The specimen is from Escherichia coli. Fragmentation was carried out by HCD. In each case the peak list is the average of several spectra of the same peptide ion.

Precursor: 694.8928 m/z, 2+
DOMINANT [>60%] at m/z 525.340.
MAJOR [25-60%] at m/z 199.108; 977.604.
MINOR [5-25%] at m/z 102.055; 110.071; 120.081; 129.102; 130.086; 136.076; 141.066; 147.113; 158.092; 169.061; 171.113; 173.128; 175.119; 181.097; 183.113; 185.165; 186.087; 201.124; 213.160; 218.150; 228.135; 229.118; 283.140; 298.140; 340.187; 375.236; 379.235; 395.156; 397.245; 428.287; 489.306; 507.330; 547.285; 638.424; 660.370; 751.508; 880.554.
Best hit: ANPEPEILPPLAK
Confidence in the match: 99%
Mods: none; Formula: C64H105N15O19; Share of listed intensity explained: 58%; Protein's organism: Escherichia coli; Residues whose order the peaks leave open: A1-N2, P10-L11
Annotation: 147.113 y(1) | 218.150 y(2) | 428.287 y(4) | 525.340 y(5) | 638.424 y(6) | 751.508 y(7) | 880.554 y(8) | 977.604 y(9) | 489.306 y(9)^2+ | 186.087 b(2) | 283.140 b(3) | 129.102 y(1)-H2O | 130.086 y(1)-NH3 | 201.124 y(2)-NH3 | 169.061 b(2)-NH3 | 395.156 b(4)-NH3 | 158.092 a(2) | 340.187 internal PEI | 379.235 internal PPLA | 102.055 imm(E)